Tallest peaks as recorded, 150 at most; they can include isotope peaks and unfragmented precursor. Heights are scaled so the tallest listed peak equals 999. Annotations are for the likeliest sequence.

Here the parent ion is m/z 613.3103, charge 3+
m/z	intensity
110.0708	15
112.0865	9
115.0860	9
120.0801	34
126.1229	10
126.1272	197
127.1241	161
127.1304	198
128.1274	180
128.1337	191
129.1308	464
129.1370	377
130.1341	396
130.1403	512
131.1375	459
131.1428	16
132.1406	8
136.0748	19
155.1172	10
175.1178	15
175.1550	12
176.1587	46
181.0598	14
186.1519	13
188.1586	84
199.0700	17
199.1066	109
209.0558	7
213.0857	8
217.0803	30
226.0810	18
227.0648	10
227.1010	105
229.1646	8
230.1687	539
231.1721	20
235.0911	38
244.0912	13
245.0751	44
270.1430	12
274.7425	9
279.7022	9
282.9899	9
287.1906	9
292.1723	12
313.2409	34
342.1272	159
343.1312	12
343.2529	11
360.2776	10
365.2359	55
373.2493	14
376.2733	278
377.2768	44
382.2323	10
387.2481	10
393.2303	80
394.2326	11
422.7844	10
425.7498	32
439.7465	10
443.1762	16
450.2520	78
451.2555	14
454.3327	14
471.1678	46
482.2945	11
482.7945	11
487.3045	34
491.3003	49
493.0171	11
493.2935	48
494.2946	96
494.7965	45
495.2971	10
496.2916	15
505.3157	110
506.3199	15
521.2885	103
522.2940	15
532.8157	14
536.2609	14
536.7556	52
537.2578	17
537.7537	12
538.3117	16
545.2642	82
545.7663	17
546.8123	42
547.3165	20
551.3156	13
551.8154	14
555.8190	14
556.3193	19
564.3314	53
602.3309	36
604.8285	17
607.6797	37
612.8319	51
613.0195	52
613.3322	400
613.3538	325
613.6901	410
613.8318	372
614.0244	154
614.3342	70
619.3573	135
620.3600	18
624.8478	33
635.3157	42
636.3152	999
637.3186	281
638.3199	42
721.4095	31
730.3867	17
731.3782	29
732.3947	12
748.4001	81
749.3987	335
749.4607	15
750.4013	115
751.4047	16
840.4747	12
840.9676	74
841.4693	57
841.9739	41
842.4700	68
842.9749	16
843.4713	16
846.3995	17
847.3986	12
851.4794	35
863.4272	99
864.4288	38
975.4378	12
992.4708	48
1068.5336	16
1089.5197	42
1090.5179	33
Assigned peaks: [(636.32, "b4"), (230.17, "whole tag"), (130.14, "reporter ion"), (129.13, "reporter ion"), (131.14, "reporter ion"), (130.13, "reporter ion"), (129.14, "reporter ion"), (749.40, "b5"), (637.32, "b4 M+1"), (376.27, "y1"), (127.13, "reporter ion"), (126.13, "reporter ion"), (128.13, "reporter ion"), (128.13, "reporter ion"), (127.12, "reporter ion"), (342.13, "internal PED"), (619.36, "y3"), (750.40, "b5 M+1"), (505.32, "y2"), (199.11, "internal PE-CO"), (227.10, "internal PE"), (521.29, "b3"), (863.43, "y5"), (545.26, "y7++"), (748.40, "y4"), (393.23, "b1"), (450.25, "b2"), (365.24, "a1"), (536.76, "y7-NH3++"), (992.47, "y6"), (493.29, "a3"), (471.17, "internal PEDE"), (377.28, "y1 M+1"), (245.08, "internal ED"), (638.32, "b4 M+2"), (1089.52, "y7"), (864.43, "y5 M+1"), (602.33, "y3-NH3"), (487.30, "y2-H2O"), (1090.52, "y7 M+1"), (217.08, "internal ED-CO"), (231.17, "whole tag M+1"), (136.07, "imm. Y"), (620.36, "y3 M+1"), (226.08, "internal EN-H2O"), (846.40, "y5-NH3"), (545.77, "y7++ M+1"), (537.26, "y7-NH3++ M+1"), (730.39, "y4-H2O"), (751.40, "b5 M+2"), (131.14, "reporter ion"), (506.32, "y2 M+1"), (522.29, "b3 M+1"), (451.26, "b2 M+1"), (536.26, "y7-H2O++"), (244.09, "internal EN"), (847.40, "y5-NH3 M+1"), (975.44, "y6-NH3"), (343.13, "internal PED M+1"), (394.23, "b1 M+1"), (227.06, "internal ED-H2O"), (126.12, "reporter ion"), (132.14, "reporter ion M+1")]
Suggested sequence: [TMT6plex]-YGADIPEDENEK[TMT6plex] (0.99)
Mass error: -3.1 ppm | Bonds covered: 11 of 11 | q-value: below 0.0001 | Observed mass: 1836.909 Da

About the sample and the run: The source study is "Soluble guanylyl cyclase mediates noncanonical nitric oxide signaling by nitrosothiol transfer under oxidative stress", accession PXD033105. Species in the dataset: Mus musculus and Rattus norvegicus. For digestion, trypsin was used. Data acquired on Q Exactive HF.